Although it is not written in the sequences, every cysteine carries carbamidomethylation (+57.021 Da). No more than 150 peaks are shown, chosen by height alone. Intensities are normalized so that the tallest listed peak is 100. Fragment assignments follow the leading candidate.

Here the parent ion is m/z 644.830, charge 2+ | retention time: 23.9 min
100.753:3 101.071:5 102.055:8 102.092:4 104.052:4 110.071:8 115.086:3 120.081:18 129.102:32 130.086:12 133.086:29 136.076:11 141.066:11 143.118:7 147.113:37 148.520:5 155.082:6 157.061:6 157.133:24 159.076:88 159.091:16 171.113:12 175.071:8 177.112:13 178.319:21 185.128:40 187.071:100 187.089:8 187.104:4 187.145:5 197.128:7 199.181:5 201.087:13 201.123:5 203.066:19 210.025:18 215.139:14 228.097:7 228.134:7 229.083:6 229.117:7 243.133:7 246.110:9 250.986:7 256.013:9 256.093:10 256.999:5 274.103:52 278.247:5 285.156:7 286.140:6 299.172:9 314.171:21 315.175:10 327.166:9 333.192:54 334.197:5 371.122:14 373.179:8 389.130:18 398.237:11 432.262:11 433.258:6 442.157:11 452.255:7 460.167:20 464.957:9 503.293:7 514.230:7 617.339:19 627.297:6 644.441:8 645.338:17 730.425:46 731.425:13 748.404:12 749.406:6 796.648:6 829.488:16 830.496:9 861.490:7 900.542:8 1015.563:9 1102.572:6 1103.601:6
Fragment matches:
147.113  y1
333.192  y2
432.262  y3
503.293  y4
617.339  y5
730.425  y6
829.488  y7
900.542  y8
1015.563  y9
187.071  b2
274.103  b3
389.130  b4
460.167  b5
129.102  y1-H2O
130.086  y1-NH3
256.093  b3-H2O
371.122  b4-H2O
442.157  b5-H2O
159.076  a2
246.110  a3
143.118  int. AV-CO
171.113  int. AV
175.071  int. SD-CO
203.066  int. SD
228.134  int. LN
285.156  int. NAV
286.140  int. DAV
299.172  int. LNA
398.237  int. AVLN
159.091  immonium W
334.197  y2 M+1
731.425  y6 M+1
830.496  y7 M+1
Candidates:
- DASDAVLNAVWK 99%
Calculated mass: 1287.6459 Da; Bond coverage: 10 of 11; Species: Xenopus laevis; Order not shown by the fragments: D1-A2

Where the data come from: Sample species: Xenopus laevis. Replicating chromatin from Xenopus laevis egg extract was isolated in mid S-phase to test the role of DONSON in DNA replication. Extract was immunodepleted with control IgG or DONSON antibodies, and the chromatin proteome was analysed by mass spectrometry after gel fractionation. The sample: material: egg extract replicating chromatin; fraction: band 02. Enzyme used for proteolysis: trypsin. The measurements were made on Orbitrap Fusion Lumos.